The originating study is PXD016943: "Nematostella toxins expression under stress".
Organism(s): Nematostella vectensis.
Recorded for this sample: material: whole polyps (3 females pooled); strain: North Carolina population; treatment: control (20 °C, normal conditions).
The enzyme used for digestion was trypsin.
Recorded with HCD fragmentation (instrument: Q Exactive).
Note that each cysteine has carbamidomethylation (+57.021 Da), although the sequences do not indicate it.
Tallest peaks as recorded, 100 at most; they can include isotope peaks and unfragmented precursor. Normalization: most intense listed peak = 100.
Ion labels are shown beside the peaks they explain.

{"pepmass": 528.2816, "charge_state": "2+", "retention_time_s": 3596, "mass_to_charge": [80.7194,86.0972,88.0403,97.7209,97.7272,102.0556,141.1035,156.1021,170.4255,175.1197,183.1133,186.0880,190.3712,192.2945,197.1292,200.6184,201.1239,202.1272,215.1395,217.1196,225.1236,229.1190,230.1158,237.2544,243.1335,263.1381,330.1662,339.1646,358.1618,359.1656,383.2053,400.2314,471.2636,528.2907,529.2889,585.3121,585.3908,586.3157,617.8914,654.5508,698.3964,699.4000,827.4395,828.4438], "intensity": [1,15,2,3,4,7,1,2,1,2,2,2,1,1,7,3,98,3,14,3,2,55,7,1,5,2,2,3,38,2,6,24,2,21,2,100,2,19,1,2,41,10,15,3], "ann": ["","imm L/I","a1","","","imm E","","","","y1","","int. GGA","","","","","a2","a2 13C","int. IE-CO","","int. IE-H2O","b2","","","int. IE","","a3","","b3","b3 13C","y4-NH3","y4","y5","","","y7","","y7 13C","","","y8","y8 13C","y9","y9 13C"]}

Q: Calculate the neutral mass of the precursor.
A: 1054.549 Da, obtained as 2 × (m/z − 1.00728).

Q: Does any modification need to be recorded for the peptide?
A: No modification to report.

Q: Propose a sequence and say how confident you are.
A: DIEIGGAPAGR (0.99)

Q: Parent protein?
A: Peptidyl-prolyl cis-trans isomerase (NEMVEDRAFT_v1g237586, A7SXN2), residues 8 to 18.